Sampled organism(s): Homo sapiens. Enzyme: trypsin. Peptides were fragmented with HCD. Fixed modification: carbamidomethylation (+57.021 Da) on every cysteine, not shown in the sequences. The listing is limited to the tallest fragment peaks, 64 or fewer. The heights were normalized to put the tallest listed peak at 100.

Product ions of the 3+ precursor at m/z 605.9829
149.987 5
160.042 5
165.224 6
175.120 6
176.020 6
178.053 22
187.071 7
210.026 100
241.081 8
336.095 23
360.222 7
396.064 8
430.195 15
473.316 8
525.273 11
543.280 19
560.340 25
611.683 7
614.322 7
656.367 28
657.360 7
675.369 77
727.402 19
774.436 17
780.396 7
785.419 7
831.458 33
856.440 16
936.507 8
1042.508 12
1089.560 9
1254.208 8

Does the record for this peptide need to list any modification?
No modification to report.

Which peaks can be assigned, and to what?
187.071 is b2 | 360.222 is y3 | 430.195 is b4 | 473.316 is y4 | 525.273 is b5-H2O | 543.280 is b5 | 560.340 is y5 | 656.367 is b6 | 657.360 is y6-H2O | 675.369 is y6 | 727.402 is b7 | 774.436 is y7 | 831.458 is y8 | 856.440 is b8 | 1042.508 is b10 | 1089.560 is y10

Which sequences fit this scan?
1. ADDKLIAEEGVDSLNVK, probability 99%

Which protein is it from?
Mitochondrial proton/calcium exchanger protein (LETM1, O95202), residues 357 to 373.